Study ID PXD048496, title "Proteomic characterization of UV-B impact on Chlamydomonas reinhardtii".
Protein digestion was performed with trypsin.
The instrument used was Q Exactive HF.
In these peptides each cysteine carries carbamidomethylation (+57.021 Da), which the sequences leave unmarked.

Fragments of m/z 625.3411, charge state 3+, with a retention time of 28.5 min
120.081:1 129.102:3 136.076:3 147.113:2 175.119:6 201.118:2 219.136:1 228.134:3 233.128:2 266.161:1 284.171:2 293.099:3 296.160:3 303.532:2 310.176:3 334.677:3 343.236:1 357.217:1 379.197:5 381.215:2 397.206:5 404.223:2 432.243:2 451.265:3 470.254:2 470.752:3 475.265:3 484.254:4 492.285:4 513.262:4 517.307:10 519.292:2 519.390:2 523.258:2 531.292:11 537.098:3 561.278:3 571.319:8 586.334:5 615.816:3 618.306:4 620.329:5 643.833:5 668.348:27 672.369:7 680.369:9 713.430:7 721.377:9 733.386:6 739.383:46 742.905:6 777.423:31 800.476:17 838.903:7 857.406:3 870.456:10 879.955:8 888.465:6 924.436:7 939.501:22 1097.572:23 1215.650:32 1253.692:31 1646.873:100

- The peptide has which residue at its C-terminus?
  Residue: arginine (R).

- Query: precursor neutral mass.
  Using (m/z − 1.00728) × 3, the mass is 1873.001 Da.

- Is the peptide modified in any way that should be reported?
  Nope.

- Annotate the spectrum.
  1646.873 -> y(14), 739.383 -> b(6)-NH3, 1215.650 -> y(11), 777.423 -> y(6), 1097.572 -> b(10), 517.307 -> y(4), 680.369 -> y(5), 175.119 -> y(1), 136.076 -> immonium Y, 228.134 -> b(2), 404.223 -> y(3), 120.081 -> immonium F

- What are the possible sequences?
  VQFQRPAVGNPYLTQR
Certainty: very high

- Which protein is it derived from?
  glutamine--fructose-6-phosphate transaminase (isomerizing) (CHLRE_08g375500v5, A0A2K3DHP2), residues 347 to 362.

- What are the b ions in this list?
  b2 and b10.